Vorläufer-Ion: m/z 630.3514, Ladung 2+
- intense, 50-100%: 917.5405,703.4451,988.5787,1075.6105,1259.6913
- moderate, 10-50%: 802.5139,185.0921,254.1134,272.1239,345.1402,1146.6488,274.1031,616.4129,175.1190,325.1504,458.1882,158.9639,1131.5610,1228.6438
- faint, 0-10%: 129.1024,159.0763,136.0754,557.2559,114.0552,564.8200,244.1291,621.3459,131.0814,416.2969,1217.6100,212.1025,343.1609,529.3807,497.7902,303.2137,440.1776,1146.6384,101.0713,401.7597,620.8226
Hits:
#1 [Acetyl]-AASADVSSIIKR: confident
PTMs: acetylation on the N-terminus
Error: +0.1 ppm
Bonds covered: 11 of 11
Protein match: Cation diffusion facilitator family transporter (NVIE_012300, A0A060HIW8)
Organism: Nitrososphaera viennensis
Observed mass: 1258.688 Da
Order not shown by the fragments: none
Peak annotations:
| m/z | ion |
|---|---|
| 114.0552 | b1 |
| 131.0814 | AS-CO internal |
| 159.0763 | AS internal |
| 175.1190 | y1 |
| 185.0921 | b2 |
| 244.1291 | a3 |
| 254.1134 | b3-H2O |
| 272.1239 | b3 |
| 274.1031 | SAD internal |
| 303.2137 | y2 |
| 325.1504 | b4-H2O |
| 343.1609 | b4 |
| 345.1402 | ASAD internal |
| 401.7597 | y7++ |
| 416.2969 | y3 |
| 440.1776 | b5-H2O |
| 458.1882 | b5 |
| 529.3807 | y4 |
| 557.2559 | b6 |
| 564.8200 | y11-H2O++ |
| 616.4129 | y5 |
| 621.3459 | prec-H2O++ |
| 703.4451 | y6 |
| 802.5139 | y7 |
| 917.5405 | y8 |
| 988.5787 | y9 |
| 1075.6105 | y10 |
| 1146.6488 | y11 |
| 1259.6913 | prec |

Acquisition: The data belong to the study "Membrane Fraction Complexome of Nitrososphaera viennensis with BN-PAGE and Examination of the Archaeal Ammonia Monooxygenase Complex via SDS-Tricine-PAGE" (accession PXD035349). The origin of the sample is Nitrososphaera viennensis EN76. Sample conditions: strain: EN76; material: membrane fraction; medium: freshwater medium with ammonium chloride and pyruvate; setting: continuous bioreactor culture; extract: n-dodecyl-beta-D-maltoside solubilised membrane proteins, gel bands. The peptides result from digestion with trypsin. The experiment used Q Exactive HF as its mass spectrometer. Charge deconvolution was applied to those fragments whose charge was readable.